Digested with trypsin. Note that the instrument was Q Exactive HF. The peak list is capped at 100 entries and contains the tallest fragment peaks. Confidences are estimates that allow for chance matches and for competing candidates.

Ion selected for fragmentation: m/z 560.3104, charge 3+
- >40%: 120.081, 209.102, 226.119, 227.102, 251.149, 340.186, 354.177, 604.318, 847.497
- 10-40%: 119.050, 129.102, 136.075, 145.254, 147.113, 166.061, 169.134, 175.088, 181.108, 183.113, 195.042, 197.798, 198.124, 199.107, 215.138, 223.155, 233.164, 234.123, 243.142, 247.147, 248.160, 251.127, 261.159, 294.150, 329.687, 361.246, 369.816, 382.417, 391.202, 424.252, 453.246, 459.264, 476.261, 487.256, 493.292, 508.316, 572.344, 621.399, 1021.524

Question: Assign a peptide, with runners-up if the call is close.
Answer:
* LHPQQVEPELFLTK	99%

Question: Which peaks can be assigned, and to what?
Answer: {"120.08": "F immonium", "129.10": "y1-H2O", "147.11": "y1", "223.16": "a2", "248.16": "y2", "251.15": "b2", "294.15": "b5-NH3²⁺", "340.19": "internal-PEL", "354.18": "internal-PQQ", "361.25": "y3", "424.25": "y7²⁺", "453.25": "internal-PQQV", "476.26": "b4", "487.26": "internal-PELF", "508.32": "y4", "604.32": "b5", "621.40": "y5", "847.50": "y7"}

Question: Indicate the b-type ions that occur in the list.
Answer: b2, b4 and b5.

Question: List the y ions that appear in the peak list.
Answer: y1, y2, y3, y4, y5 and y7.

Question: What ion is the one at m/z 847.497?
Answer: You are looking at y7 at m/z 847.497, which corresponds to the last 7 residues (PELFLTK), charge 1+.

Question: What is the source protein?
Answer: Collagenase 3 (Mmp13, P23097, Rattus norvegicus), residues 306 to 319.